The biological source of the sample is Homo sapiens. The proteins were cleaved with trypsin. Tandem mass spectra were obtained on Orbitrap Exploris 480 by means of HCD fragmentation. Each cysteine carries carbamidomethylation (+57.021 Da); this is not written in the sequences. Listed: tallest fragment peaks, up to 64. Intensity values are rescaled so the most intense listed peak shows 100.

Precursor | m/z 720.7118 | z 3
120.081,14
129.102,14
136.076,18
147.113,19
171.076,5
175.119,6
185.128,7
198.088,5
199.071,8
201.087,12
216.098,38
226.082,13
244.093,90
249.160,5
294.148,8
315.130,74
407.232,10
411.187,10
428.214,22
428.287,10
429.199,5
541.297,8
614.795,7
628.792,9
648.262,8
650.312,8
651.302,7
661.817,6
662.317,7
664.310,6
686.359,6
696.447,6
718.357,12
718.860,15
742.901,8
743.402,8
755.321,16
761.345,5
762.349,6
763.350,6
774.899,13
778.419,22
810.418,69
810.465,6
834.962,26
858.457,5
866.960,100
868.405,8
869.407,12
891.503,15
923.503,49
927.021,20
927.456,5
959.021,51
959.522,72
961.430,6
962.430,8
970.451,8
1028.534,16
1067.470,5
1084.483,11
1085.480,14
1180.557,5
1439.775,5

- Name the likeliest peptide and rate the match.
  1) NEALIALLREGESLEDLM(ox)K | firm, 99%

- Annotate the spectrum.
  129.102: y1-H2O, 147.113: y1, 185.128: int. AL, 201.087: int. EA, 216.098: a2, 226.082: b2-H2O, 244.093: b2, 294.148: y2, 315.130: b3, 407.232: y3, 411.187: b4-NH3, 428.214: b4, 541.297: b5, 651.302: y5, 661.817: y11++, 662.317: y11++ M+1, 686.359: y12-CH4SO++, 718.357: y12++, 718.860: y12++ M+1, 742.901: y13-CH4SO++, 743.402: y13-CH4SO++ M+1, 774.899: y13++, 778.419: y14-CH4SO++, 810.418: y14++, 834.962: y15-CH4SO++, 866.960: y15++, 891.503: y16-CH4SO++, 923.503: y16++, 927.021: y17-CH4SO++, 959.021: y17++, 959.522: y17++ M+1
Further peaks fit a co-eluting peptide: QAFDDAIAELDTLNEDSYK, 3+, precursor 720.00. Ions: 648.262: b6, 755.321: y6, 761.345: b7, 868.405: y7, 961.430: b9, 1084.483: y9